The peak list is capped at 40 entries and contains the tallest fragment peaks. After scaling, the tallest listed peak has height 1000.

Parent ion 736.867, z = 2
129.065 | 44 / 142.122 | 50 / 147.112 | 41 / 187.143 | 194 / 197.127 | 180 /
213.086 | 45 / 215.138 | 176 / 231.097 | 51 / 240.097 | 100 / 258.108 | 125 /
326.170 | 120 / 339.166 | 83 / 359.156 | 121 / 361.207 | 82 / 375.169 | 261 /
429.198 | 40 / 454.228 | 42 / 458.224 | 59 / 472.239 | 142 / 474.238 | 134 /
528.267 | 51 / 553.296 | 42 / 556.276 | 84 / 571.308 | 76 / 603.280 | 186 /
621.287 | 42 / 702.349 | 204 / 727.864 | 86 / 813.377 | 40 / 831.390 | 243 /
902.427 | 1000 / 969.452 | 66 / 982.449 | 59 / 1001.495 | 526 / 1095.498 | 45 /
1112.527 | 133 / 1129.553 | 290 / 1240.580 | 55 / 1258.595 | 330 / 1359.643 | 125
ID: LTEQVAEVEVC[Nethylmaleimide]K [0.99]
PTMs: N-ethylmaleimide on C11
Chemical formula: C63H105N15O23S
Intensity explained: 92%
Cleavages seen: 11 of 11
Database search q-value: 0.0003
Observed mass: 1471.719 Da
Residues the ladder does not order: none
Ions assigned:
147.112 → y1
187.143 → a2
197.127 → b2-H2O
213.086 → int(TE-H2O)
215.138 → b2
231.097 → int(TE)
240.097 → int(EQ-H2O)
258.108 → int(EQ)
326.170 → b3-H2O
359.156 → int(TEQ)
375.169 → y2
429.198 → int(AEVE)
454.228 → b4-H2O
458.224 → int(TEQV)
472.239 → b4
474.238 → y3
553.296 → b5-H2O
556.276 → y9-H2O^2
571.308 → b5
603.280 → y4
621.287 → y10-NH3^2
702.349 → y5
727.864 → precursor-H2O^2
813.377 → y6-H2O
831.390 → y6
902.427 → y7
1001.495 → y8
1112.527 → y9-NH3
1129.553 → y9
1240.580 → y10-H2O
1258.595 → y10
1359.643 → y11

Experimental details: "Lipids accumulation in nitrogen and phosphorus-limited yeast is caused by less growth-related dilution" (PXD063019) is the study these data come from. The study's record names Yarrowia lipolytica and Rhodotorula toruloides. Experimental condition: strain: IFO0880; material: cells; method: label-free data-dependent acquisition, Orbitrap Fusion Lumos. Proteolysis: trypsin. Ion dissociation was performed by HCD.